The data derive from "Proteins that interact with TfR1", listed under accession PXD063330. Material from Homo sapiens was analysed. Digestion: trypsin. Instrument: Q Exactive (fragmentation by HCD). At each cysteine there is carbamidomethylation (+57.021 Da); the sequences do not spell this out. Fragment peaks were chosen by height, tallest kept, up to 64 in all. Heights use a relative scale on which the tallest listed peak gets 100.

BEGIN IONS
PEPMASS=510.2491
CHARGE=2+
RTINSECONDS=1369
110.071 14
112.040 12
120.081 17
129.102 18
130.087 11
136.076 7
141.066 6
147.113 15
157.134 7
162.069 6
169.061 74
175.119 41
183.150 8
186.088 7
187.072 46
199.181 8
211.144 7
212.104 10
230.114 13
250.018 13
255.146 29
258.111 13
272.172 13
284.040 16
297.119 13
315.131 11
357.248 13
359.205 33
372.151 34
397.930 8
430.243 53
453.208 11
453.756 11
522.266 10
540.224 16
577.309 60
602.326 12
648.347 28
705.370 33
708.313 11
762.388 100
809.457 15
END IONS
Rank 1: [Acetyl]-SGAGGAFASPR [near certain]
Precursor error: +0.4 ppm | Bond coverage: 9 of 10 | Protein's organism: Homo sapiens | Order taken from the database: S1-G2
Fragment matches:
175.119 y1+ +R
272.172 y2+ +P
359.205 y3+ +S
430.243 y4+ +A
577.309 y5+ +F
648.347 y6+ +A
705.370 y7+ +G
762.388 y8+ +G
187.072 b2+ +[Acetyl]-SG
258.111 b3+ +A
315.131 b4+ +G
372.151 b5+ +G
255.146 y2-NH3+
169.061 b2-H2O+
297.119 b4-H2O+
230.114 a3+
186.088 int. GAG
120.081 F immonium